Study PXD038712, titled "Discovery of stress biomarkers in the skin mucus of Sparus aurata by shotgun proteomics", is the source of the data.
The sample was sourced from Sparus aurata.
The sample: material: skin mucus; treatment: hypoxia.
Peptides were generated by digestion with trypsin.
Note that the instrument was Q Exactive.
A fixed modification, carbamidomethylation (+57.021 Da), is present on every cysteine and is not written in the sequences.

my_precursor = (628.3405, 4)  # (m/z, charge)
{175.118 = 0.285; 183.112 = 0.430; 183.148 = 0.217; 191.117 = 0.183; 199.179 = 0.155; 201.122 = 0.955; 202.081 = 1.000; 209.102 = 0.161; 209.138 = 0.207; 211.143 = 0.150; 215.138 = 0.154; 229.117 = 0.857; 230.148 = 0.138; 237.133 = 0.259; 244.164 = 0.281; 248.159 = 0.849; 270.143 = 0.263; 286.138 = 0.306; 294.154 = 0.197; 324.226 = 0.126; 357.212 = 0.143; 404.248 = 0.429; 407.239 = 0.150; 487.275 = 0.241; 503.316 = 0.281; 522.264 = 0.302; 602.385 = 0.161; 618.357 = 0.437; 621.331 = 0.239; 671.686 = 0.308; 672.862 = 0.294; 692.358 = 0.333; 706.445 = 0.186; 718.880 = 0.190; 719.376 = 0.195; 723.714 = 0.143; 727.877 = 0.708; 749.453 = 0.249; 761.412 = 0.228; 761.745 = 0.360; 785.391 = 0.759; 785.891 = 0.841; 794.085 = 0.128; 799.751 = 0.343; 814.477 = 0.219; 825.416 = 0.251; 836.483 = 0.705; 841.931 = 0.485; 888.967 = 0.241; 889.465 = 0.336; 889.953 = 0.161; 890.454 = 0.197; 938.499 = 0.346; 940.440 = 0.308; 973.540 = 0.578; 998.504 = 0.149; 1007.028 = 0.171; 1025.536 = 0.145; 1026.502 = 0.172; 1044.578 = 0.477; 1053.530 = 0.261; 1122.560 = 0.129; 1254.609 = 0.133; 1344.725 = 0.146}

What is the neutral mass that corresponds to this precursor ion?
2509.333 Da, where the mass equals 4 times (m/z − 1.00728).

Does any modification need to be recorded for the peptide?
No.

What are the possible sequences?
IDLGVHVDGFISNVAHSFVVGVTK (very strong)

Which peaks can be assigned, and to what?
y2 (248.159), y4 (404.248), y5 (503.316), y6 (602.385), y7 (749.453), y8 (836.483), y9 (973.540), y9(2+) (487.275), y10 (1044.578), y13 (1344.725), y13(2+) (672.862), y17(2+) (888.967), y18(2+) (938.499), y19(2+) (1007.028), y19(3+) (671.686), y21(3+) (723.714), y22(3+) (761.412), y23(3+) (799.751), b2 (229.117), b10 (1053.530), y2-18 (230.148), y19-17(2+) (998.504), a2 (201.122), a10 (1025.536), internal SN (202.081), internal AH (209.102), internal VH-28 (209.138), internal VH (237.133), internal DLG (286.138), internal GVH (294.154), internal VGVT (357.212), internal LGVH (407.239), y22(3+) M+1 (761.745), y17(2+) M+1 (889.465)

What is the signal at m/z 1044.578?
Identity of m/z 1044.578: y10 - the last 10 residues (AHSFVVGVTK), charge 1+.

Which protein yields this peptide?
Proliferation-associated 2G4, b (pa2g4b, A0A671VN43), residues 108 to 131.

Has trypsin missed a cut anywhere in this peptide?
Count: 0.